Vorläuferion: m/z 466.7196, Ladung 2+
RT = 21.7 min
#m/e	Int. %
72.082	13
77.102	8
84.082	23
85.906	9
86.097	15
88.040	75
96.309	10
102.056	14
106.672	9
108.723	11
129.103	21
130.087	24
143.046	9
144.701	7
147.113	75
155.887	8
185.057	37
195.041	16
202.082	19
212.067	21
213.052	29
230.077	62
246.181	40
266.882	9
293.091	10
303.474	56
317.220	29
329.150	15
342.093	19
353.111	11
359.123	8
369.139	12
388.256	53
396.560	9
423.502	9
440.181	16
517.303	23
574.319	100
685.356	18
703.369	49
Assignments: immonium V 72.082, immonium K-NH3 84.082, a1 88.040, immonium E 102.056, y1-H2O 129.103, y1-NH3 130.087, y1 147.113, a2 202.082, b2-H2O 212.067, b2-NH3 213.052, b2 230.077, y2 246.181, y3 317.220, b3-NH3 342.093, b3 359.123, y4 388.256, y5 517.303, y6 574.319, y7-H2O 685.356, y7 703.369
Suggested sequence: DNEGEAAVK (very strong)
Mods: none | Elemental formula: C37H61N11O17 | Mass error: -0.0 ppm | Bonds covered: 7 of 8 | Species: Drosophila melanogaster | Precursor neutral mass: 931.425 Da | Stretches of unproven order: D1-N2

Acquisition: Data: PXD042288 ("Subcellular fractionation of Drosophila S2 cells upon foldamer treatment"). Species of origin: Drosophila melanogaster. Experimental condition: material: cultured cells; medium: Schneider's Drosophila medium; time: 48 h. The digesting enzyme was trypsin. Measured on Q Exactive HF (HCD).